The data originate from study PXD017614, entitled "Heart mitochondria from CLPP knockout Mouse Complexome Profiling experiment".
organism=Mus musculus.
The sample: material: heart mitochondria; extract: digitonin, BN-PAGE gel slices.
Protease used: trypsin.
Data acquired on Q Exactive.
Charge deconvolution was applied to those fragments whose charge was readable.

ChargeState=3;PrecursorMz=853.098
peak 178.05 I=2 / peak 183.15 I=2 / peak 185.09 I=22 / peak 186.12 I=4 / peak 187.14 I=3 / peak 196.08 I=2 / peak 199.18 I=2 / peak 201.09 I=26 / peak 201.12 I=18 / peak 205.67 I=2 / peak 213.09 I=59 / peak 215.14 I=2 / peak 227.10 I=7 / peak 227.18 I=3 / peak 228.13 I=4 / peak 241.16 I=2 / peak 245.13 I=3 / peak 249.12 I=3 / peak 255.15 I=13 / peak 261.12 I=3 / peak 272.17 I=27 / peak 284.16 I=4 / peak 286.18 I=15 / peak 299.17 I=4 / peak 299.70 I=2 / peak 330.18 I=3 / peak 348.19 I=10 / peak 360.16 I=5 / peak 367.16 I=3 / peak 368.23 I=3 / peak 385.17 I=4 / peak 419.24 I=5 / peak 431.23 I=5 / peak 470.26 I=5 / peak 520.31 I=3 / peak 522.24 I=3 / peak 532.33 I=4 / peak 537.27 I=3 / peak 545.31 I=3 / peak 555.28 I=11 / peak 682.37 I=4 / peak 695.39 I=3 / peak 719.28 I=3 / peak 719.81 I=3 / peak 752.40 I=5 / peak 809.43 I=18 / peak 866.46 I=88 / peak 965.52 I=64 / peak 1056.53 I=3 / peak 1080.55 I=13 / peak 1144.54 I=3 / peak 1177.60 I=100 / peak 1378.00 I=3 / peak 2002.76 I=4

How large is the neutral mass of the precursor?
The value is 2556.272 Da, the product of (m/z − 1.00728) and 3.

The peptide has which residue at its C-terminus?
Arginine (R)

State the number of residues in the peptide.
The peptide has 24 residues.

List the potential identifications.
{"SLFAM(ox)PETGIGLFPDVGGGYFLPR": 0.99}

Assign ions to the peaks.
272.17 y2 +PR
532.33 y4 +FL
695.39 y5 +Y
752.40 y6 +G
809.43 y7 +G
866.46 y8 +G
965.52 y9 +V
1080.55 y10 +D
1177.60 y11 +P
201.12 b2 +SL
348.19 b3 +F
419.24 b4 +A
255.15 y2-NH3
368.23 y3-NH3
330.18 b3-H2O
185.09 internal PD-CO
213.09 internal PD
227.10 internal PE
228.13 internal GIG
245.13 internal FP
360.16 internal FPD
385.17 internal PETG
555.28 internal PETGIG

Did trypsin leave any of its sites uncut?
It has none.